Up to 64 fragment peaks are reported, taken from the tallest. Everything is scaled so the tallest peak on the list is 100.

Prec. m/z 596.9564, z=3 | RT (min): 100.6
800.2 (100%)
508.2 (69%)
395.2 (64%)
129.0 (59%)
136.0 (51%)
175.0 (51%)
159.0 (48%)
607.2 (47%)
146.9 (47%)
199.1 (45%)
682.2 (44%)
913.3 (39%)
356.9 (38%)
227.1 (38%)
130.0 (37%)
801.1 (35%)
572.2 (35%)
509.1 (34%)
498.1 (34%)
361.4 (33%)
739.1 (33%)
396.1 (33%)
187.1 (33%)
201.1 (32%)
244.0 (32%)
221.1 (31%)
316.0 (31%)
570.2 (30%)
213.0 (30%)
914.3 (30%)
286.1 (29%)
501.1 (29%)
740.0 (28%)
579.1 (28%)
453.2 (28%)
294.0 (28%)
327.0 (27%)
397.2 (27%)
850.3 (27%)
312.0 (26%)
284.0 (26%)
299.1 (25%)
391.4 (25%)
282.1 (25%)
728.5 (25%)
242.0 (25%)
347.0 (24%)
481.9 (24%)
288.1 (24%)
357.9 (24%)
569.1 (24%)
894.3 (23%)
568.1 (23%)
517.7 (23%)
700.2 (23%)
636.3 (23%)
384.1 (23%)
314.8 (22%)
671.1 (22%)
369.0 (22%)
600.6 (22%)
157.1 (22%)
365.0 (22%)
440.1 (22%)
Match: WEPPAGTAEDQVLGYR 90%
Mods: none; Elemental formula: C80H117N21O26; Precursor mass error: -0.3 ppm; Explained intensity: 21%; Backbone bonds with an ion: 6 of 15; Protein match: Receptor-type tyrosine-protein phosphatase S (PTPRS, Q13332); Position in protein: 852-867; Organism: Homo sapiens; Measured neutral mass: 1787.847 Da; Residues the ladder does not order: W1-E2, P3-E9, D10-Q11, G14-Y15
Peaks accounted for: 508.2 (y4+), 395.2 (y3+), 136.0 (Imm-Y), 175.0 (y1+), 159.0 (Imm-W), 607.2 (y5+), 316.0 (b2+), 850.3 (y7+), 728.5 (y14-H2O++), 157.1 (y1-H2O+)

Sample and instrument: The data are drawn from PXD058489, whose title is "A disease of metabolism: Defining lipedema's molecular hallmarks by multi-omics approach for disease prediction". The sample was prepared from Homo sapiens. The sample: run type: fraction series; material: subcutaneous adipose tissue; fraction: gel slice 1. Proteins were cut into peptides with trypsin. Instrument | Orbitrap Fusion Lumos. Fragment tolerance: 0.5 m/z.